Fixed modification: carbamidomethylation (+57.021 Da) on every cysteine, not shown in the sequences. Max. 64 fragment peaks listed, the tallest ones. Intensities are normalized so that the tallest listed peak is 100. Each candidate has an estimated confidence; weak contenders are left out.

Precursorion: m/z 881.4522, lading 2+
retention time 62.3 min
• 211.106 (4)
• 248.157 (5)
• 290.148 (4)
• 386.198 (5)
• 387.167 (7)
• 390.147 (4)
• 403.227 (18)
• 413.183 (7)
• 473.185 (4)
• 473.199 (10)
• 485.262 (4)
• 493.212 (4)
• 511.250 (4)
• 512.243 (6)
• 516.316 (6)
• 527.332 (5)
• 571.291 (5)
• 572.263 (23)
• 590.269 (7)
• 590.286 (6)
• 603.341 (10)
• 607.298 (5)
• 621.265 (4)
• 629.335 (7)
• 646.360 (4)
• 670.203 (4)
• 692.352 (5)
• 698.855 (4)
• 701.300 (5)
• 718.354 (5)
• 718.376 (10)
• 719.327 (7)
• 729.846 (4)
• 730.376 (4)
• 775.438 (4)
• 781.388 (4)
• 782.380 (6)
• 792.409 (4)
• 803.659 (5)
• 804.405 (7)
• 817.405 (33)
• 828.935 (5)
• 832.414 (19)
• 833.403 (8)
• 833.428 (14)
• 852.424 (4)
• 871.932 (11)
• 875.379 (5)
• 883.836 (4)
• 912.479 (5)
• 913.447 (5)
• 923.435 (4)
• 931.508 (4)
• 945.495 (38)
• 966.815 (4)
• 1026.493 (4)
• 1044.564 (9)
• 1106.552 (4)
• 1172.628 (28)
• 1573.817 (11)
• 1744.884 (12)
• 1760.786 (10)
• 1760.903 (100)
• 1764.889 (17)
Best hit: STSQSVQVLNDSILDR
Confidence: almost certain
Also possible: none
Modifications: none; Monoisotopic mass: 1760.8905 Da; Bonds covered: 10 of 15; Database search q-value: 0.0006; Protein's organism: Flavobacterium johnsoniae; Observed mass: 1760.890 Da; Termini: one end was not made by the enzyme; Order taken from the database: S1-T2, S3-V6, D15-R16
Fragment annotation:
* 290.148 = y2
* 403.227 = y3
* 516.316 = y4
* 603.341 = y5
* 718.376 = y6
* 832.414 = y7
* 945.495 = y8
* 1044.564 = y9
* 1172.628 = y10
* 1573.817 = y14
* 590.286 = b6
* 817.405 = b8
* 386.198 = y3-NH3
* 828.935 = y15-H2O++
* 473.199 = b5-H2O
* 572.263 = b6-H2O
* 701.300 = b7-NH3
* 912.479 = b9-H2O
* 913.447 = b9-NH3

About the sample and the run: The sample analysed here came from Flavobacterium johnsoniae. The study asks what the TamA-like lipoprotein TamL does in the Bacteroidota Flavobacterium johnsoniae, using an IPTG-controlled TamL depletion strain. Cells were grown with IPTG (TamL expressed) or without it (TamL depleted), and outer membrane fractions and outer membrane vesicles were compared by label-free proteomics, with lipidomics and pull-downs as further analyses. Protein digestion was performed with trypsin. The instrument used was timsTOF Pro.